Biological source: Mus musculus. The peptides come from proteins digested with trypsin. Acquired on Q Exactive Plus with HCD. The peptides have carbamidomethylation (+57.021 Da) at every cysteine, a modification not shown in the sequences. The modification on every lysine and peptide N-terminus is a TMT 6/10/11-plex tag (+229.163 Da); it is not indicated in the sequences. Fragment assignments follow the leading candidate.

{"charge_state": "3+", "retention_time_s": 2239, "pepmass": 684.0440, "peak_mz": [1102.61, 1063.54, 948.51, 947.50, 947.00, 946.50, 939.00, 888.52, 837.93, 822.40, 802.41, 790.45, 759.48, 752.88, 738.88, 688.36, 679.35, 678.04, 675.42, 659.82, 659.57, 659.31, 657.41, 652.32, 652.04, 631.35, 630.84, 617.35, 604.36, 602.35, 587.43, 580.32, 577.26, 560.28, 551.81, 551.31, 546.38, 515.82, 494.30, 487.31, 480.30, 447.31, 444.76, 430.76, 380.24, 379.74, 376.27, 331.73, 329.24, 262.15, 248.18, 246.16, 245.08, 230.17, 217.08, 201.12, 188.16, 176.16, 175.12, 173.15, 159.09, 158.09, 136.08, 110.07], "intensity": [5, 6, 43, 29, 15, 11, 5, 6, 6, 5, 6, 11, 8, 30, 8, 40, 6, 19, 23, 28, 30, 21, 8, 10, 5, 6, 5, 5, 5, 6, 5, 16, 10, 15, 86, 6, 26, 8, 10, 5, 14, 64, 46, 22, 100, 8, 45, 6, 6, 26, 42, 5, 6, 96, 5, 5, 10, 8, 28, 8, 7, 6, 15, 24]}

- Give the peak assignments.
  {"internal TD": 217.08, "cleaved tag": 230.17, "internal DE": 245.08, "y1": 376.27, "b3²⁺": 380.24, "b4²⁺": 444.76, "y2": 447.31, "b5²⁺": 494.30, "y3": 546.38, "b6²⁺": 551.81, "b7²⁺": 580.32, "b1": 587.43, "b8²⁺": 630.84, "b8²⁺ isotope": 631.35, "y4-H2O": 657.41, "y4": 675.42, "prec-H2O³⁺": 678.04, "b9-H2O²⁺": 679.35, "b9²⁺": 688.36, "b10²⁺": 752.88, "b3": 759.48, "y5": 790.45, "b11²⁺": 802.41, "b12²⁺": 837.93, "b4": 888.52, "y7": 948.51, "y8": 1063.54, "b6": 1102.61}

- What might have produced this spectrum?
  KGDEVDGTDEVAK (near certain, 99%)

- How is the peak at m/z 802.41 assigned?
  At m/z 802.41 the ion is b11²⁺, which denotes the first 11 residues (KGDEVDGTDEV), charge 2+.

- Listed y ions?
  y1, y2, y3, y4, y5, y7 and y8.

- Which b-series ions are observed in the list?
  b1, b3, b4, b5, b6, b7, b8, b9, b10, b11 and b12.